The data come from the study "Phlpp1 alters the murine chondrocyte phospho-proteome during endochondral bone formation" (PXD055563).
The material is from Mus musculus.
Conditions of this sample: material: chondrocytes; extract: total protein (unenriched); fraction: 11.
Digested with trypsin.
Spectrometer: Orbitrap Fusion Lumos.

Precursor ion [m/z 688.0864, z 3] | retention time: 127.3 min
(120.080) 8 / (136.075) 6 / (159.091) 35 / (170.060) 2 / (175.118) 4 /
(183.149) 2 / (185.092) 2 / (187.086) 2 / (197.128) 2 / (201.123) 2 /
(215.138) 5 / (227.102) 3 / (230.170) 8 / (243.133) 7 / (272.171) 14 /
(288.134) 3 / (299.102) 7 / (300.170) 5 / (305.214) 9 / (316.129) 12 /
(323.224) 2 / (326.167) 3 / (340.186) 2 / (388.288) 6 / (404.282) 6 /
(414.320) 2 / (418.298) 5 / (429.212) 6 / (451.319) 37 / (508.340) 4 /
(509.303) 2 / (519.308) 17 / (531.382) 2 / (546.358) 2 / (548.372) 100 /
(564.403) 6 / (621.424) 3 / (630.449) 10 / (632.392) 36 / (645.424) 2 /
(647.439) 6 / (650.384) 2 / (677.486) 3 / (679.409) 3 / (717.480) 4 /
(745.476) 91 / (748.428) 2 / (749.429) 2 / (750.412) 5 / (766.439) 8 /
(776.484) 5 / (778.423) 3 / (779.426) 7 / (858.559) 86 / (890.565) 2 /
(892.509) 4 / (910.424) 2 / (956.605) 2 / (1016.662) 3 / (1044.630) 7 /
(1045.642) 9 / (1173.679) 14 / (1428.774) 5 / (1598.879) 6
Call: [TMTpro]-VDLIIWEIEVPK[TMTpro]
Probability correct: 99%
Mods: a TMTpro tag on the N-terminus and a TMTpro tag on K12 | Formula: C86[13C]14H162N16[15N]4O25 | Monoisotopic mass: 2061.2371 Da | Error: +0.1 ppm | Share of listed intensity explained: 75% | Bond coverage: 11 of 11 | Protein match: A-kinase anchor protein 1, mitochondrial (Akap1, O08715) | Position in protein: 559-570 | Protein's organism: Mus musculus
Peaks accounted for: 159.09 -> W immonium, 197.13 -> int(VP), 215.14 -> int(EI-CO), 243.13 -> int(EI), 288.13 -> int(WE-CO), 300.17 -> int(IW), 305.21 -> cleaved tag, 316.13 -> int(WE), 404.28 -> b1, 429.21 -> int(IWE), 451.32 -> y1, 519.31 -> b2, 548.37 -> y2, 632.39 -> b3, 647.44 -> y3, 650.38 -> y8-H2O^2+, 717.48 -> a4, 745.48 -> b4, 776.48 -> y4, 858.56 -> b5, 1044.63 -> b6, 1045.64 -> b6 13C, 1173.68 -> b7